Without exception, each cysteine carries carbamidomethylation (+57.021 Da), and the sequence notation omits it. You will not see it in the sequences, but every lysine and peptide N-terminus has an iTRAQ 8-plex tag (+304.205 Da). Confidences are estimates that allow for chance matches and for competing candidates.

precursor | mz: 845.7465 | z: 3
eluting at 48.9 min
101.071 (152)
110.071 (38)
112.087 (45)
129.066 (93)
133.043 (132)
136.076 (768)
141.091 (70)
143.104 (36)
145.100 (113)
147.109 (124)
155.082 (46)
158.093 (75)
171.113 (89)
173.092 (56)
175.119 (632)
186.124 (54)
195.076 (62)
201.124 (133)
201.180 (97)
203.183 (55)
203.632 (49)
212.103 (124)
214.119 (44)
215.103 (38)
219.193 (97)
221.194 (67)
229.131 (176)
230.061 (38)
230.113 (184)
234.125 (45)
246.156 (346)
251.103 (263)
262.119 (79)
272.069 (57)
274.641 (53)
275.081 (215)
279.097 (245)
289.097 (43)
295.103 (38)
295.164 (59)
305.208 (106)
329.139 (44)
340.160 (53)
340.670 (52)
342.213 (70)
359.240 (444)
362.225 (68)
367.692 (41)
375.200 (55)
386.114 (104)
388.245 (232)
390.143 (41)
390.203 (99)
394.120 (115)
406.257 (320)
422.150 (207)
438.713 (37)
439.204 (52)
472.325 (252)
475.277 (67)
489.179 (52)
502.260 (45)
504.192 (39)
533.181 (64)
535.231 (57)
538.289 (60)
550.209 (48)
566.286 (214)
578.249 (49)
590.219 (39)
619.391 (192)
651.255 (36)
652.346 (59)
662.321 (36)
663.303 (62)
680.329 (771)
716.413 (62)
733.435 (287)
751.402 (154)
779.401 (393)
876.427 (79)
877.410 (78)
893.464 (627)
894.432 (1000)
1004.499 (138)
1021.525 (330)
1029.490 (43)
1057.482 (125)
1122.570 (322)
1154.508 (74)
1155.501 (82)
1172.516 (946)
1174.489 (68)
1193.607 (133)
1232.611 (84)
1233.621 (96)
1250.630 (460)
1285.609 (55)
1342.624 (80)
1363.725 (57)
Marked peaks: 175.119 is y(1), 246.156 is y(2), 359.240 is y(3), 472.325 is y(4), 619.391 is y(5), 733.435 is y(6), 893.464 is y(7), 1021.525 is y(8), 1122.570 is y(9), 1193.607 is y(10), 1250.630 is y(11), 1363.725 is y(12), 406.257 is b(1), 566.286 is b(2), 680.329 is b(3), 779.401 is b(4), 894.432 is b(5), 1057.482 is b(6), 1172.516 is b(7), 1285.609 is b(8), 1342.624 is b(9), 158.093 is y(1)-NH3, 229.131 is y(2)-NH3, 342.213 is y(3)-NH3, 716.413 is y(6)-NH3, 1004.499 is y(8)-NH3, 1232.611 is y(11)-H2O, 662.321 is b(3)-H2O, 663.303 is b(3)-NH3, 877.410 is b(5)-NH3, 1154.508 is b(7)-H2O, 1155.501 is b(7)-NH3, 751.402 is a(4), 1029.490 is a(6), 129.066 is internal-GA, 155.082 is internal-AT-H2O, 171.113 is internal-IG, 173.092 is internal-AT, 186.124 is internal-NV-CO, 212.103 is internal-TQ-H2O, 214.119 is internal-NV, 215.103 is internal-VD, 230.113 is internal-TQ, 234.125 is internal-NF-CO, 251.103 is internal-DY-CO, 262.119 is internal-NF, 275.081 is internal-CN, 279.097 is internal-DY, 289.097 is internal-QC, 375.200 is internal-NFI, 390.143 is internal-TQC, 422.150 is internal-CNF, 489.179 is internal-CNVD, 535.231 is internal-CNFI, 550.209 is internal-QCNF, 101.071 is Imm-Q, 112.087 is Imm-R-NH3, 133.043 is Imm-C(cam), 136.076 is Imm-Y, 1233.621 is y(11)-H2O iso1
Plausible peptides:
- TCNVDYDIGATQCNFILAR: 0.99
Molecular formula: C101[13C]7H171N30[15N]O35S2
Precursor mass error: -0.9 ppm
Share of listed intensity explained: 82%
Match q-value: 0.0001
Precursor neutral mass: 2534.218 Da
Order taken from the database: none

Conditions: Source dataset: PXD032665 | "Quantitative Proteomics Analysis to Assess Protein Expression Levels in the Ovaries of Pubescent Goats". Sample from Capra hircus. Sample details: strain: Anhui white goat; material: ovary; itraq mix: prepubertal and pubertal ovaries. Peptides were generated by digestion with trypsin. The peptides were measured on Q Exactive HF.